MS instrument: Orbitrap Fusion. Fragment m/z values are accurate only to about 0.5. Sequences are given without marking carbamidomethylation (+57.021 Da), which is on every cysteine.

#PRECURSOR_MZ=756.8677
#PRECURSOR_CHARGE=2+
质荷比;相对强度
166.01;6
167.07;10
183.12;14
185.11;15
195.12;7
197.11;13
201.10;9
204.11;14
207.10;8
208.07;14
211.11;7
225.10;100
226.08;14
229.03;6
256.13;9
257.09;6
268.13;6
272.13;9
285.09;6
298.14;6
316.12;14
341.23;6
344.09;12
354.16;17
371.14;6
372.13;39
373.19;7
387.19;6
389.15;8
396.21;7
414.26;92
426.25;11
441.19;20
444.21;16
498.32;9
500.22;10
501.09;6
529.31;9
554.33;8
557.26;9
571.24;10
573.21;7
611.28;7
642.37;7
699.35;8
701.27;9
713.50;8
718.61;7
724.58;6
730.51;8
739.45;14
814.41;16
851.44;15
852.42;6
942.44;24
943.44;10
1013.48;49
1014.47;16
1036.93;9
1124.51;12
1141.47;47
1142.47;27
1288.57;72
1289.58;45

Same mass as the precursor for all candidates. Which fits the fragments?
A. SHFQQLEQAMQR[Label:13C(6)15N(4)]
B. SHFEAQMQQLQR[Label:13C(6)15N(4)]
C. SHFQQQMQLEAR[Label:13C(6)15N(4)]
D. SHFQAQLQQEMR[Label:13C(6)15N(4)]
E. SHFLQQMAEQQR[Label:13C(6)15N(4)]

Answer: D (SHFQAQLQQEMR[Label:13C(6)15N(4)]). A count of matched b and y ions gives 11 for A, 10 for B, 12 for C, 15 for D and 10 for E.

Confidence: 98%
Ion assignments:
| m/z | ion |
|---|---|
| 185.11 | y(1) |
| 316.12 | y(2) |
| 573.21 | y(4) |
| 701.27 | y(5) |
| 814.41 | y(6) |
| 942.44 | y(7) |
| 1013.48 | y(8) |
| 1141.47 | y(9) |
| 1288.57 | y(10) |
| 713.50 | y(11)(2+) |
| 225.10 | b(2) |
| 372.13 | b(3) |
| 500.22 | b(4) |
| 571.24 | b(5) |
| 699.35 | b(6) |
| 167.07 | y(1)-H2O |
| 298.14 | y(2)-H2O |
| 498.32 | y(8)-H2O(2+) |
| 1124.51 | y(9)-NH3 |
| 207.10 | b(2)-H2O |
| 208.07 | b(2)-NH3 |
| 354.16 | b(3)-H2O |
| 554.33 | b(5)-NH3 |
| 197.11 | a(2) |
| 344.09 | a(3) |
| 373.19 | b(3) isotope |
| 943.44 | y(7) isotope |
| 1014.47 | y(8) isotope |
| 1142.47 | y(9) isotope |
| 1289.58 | y(10) isotope |